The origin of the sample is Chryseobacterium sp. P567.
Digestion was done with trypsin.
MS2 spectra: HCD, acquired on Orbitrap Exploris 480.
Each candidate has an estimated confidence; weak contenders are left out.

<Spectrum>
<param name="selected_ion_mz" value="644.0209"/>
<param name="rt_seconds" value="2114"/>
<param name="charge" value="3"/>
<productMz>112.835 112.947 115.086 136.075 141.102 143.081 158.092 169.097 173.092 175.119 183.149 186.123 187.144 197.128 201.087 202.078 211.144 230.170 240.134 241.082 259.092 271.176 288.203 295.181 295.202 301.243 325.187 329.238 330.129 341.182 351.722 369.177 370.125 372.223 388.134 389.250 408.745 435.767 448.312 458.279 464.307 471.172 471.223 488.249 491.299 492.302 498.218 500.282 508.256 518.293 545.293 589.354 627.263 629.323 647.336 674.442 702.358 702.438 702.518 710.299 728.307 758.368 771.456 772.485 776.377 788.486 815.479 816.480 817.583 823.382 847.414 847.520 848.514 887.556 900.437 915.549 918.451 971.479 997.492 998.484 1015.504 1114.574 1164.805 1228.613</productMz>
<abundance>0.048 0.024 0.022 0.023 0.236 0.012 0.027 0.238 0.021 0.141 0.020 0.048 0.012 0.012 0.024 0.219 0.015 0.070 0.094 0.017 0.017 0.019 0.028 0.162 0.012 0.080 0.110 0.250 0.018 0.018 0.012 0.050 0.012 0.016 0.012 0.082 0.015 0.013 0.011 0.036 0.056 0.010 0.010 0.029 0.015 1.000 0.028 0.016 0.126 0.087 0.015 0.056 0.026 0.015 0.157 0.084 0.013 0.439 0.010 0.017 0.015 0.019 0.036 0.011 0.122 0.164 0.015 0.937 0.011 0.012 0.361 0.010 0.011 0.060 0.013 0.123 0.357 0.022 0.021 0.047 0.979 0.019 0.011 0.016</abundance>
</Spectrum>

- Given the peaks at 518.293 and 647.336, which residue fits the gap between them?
  gap=129.043; residue=glutamate (E); residue mass=129.043

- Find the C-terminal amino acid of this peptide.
  Arginine, written R.

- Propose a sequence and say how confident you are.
  (tmt)-VYPLNVPAAEEETLR
Certainty: high

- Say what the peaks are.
  115.086 [AA-CO internal], 136.075 [Imm-Y], 141.102 [PA-CO internal], 143.081 [AA internal], 158.092 [y1-NH3], 169.097 [PA internal], 173.092 [AE-CO internal], 175.119 [y1], 183.149 [PL-CO internal], 186.123 [y3-H2O++], 197.128 [VP internal], 201.087 [AE internal], 211.144 [PL internal], 230.170 [intact tag], 240.134 [PAA internal], 241.082 [EE-H2O internal], 259.092 [EE internal], 271.176 [y2-NH3], 288.203 [y2], 301.243 [a1], 325.187 [PLN internal], 329.238 [b1], 330.129 [AEE internal], 369.177 [PAAE internal], 370.125 [EEE-H2O internal], 372.223 [y3-NH3], 388.134 [EEE internal], 389.250 [y3], 464.307 [a2], 488.249 [YPLN internal], 492.302 [b2], 498.218 [PAAEE internal], 500.282 [y4-H2O], 508.256 [y9++], 518.293 [y4], 589.354 [b3], 627.263 [PAAEEE internal], 629.323 [y5-H2O], 647.336 [y5], 674.442 [a4], 702.438 [b4], 758.368 [y6-H2O], 776.377 [y6], 788.486 [a5], 816.480 [b5], 847.414 [y7], 887.556 [a6], 900.437 [y8-H2O], 915.549 [b6], 918.451 [y8], 997.492 [y9-H2O], 998.484 [y9-NH3], 1015.504 [y9], 1114.574 [y10], 1228.613 [y11]

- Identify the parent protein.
  Cell division protein ZapA (zapA, A0A1Z3VY72, Chryseobacterium indologenes), residues 14 to 28 (shared; other genes: 3).

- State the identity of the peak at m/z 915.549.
  It is b6 at m/z 915.549: the first 6 residues (VYPLNV), charge 1+.

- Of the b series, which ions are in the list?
  b1, b2, b3, b4, b5 and b6.